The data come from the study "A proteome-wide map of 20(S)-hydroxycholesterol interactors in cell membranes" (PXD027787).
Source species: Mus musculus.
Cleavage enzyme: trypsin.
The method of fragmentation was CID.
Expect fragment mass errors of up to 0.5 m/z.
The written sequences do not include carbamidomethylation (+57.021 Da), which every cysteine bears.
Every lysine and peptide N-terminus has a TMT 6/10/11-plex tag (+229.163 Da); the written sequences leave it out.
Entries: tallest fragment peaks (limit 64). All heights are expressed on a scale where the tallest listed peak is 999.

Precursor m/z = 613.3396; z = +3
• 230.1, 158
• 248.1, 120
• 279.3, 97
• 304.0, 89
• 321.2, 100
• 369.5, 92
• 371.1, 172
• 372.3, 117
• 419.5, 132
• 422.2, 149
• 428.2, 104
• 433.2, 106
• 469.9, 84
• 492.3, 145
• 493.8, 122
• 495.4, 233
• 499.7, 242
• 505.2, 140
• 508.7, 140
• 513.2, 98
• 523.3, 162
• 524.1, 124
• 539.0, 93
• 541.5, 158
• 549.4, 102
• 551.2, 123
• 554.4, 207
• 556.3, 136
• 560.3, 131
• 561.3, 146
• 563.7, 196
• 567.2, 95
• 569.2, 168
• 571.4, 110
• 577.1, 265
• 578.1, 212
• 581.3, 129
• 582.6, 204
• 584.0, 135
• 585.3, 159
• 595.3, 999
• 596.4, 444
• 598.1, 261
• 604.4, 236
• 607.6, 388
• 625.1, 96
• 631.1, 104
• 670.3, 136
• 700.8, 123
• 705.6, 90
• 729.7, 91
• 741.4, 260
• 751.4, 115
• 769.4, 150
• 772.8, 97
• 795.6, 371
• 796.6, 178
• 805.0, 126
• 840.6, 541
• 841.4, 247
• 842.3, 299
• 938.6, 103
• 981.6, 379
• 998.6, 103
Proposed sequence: AVVGNAVPCGARPGGAR [firm]
Modified residues: only the fixed ones
Intensity explained: 32%
Bonds covered: 3 of 16
Stretches of unproven order: V2-G4, N5-V7, P8-R17
Matched peaks: {"998.6": "y10", "499.7": "y10 2+", "769.4": "y16 2+", "556.3": "b4", "840.6": "b7", "595.3": "y6-H2O", "549.4": "y11 2+ or b9 2+", "670.3": "y14 2+ or b5", "741.4": "y8 or b6", "607.6": "prec-H2O 3+", "596.4": "y6-H2O iso1", "841.4": "b7 iso1"}